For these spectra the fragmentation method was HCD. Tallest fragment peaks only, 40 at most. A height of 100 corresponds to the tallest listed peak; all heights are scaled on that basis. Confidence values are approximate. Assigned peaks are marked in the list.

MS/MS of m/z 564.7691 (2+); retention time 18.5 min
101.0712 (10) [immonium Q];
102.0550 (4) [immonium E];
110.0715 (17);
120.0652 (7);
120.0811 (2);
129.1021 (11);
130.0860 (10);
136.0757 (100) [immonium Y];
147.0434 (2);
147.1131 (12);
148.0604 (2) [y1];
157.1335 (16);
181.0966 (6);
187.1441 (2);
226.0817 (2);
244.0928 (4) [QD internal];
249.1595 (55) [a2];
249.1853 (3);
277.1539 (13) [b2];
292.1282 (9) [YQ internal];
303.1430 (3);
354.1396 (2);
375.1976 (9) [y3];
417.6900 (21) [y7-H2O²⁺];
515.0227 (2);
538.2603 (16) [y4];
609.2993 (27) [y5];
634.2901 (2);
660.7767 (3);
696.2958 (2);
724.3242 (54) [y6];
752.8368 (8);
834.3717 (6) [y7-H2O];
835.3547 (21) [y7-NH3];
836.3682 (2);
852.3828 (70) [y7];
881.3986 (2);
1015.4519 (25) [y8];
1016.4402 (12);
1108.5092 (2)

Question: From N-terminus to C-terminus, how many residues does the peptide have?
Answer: It has 9 residues.

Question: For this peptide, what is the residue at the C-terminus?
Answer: Glutamate, symbol E.

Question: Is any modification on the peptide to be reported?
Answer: The answer is no.

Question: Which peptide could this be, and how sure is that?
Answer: IYQDAYRAE, very strong